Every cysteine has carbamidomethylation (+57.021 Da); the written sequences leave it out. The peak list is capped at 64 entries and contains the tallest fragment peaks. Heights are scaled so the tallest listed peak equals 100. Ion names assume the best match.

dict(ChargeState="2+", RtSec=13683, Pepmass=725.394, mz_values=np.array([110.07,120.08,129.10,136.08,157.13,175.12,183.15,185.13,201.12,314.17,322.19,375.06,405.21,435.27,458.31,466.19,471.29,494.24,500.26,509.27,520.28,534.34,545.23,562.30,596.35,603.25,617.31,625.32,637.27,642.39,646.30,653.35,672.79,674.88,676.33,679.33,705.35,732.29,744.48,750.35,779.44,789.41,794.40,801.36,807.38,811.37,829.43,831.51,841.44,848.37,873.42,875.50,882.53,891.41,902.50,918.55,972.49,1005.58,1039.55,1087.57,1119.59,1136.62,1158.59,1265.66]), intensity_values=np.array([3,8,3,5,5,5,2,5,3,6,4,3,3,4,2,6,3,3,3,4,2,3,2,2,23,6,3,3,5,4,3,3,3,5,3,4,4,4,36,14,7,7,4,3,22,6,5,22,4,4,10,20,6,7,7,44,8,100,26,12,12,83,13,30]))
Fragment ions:
175.12,y1+ +R
435.27,y3+ +FL
534.34,y4+ +V
744.48,y6+ +PL
831.51,y7+ +S
918.55,y8+ +S
1005.58,y9+ +S
1136.62,y10+ +M
1265.66,y11+ +E
185.13,b2+ +AL
314.17,b3+ +E
1119.59,y10-NH3+
157.13,a2+
120.08,immonium F
Peptide: ALEMSSSPLVFLR (99%)
Monoisotopic mass: 1448.7697 Da; Bonds covered: 9 of 12; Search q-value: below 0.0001; Observed mass: 1448.773 Da; Stretches of unproven order: A1-L2, P8-L9, F11-L12

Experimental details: Species listed for the study: Homo sapiens and Toxoplasma gondii RH. Recorded for this sample: strain: RH AP2XII-1 mAID / AP2XI-2 mAID; material: infected human foreskin fibroblast cells; genotype: AP2XII-1 and AP2XI-2 conditional double knockdown (auxin-inducible degron); treatment: indole-3-acetic acid (AP2 depletion); time: 48 h; medium: DMEM with 10% fetal bovine serum. The protease used was trypsin. Mass spectrometer used: Q Exactive HF.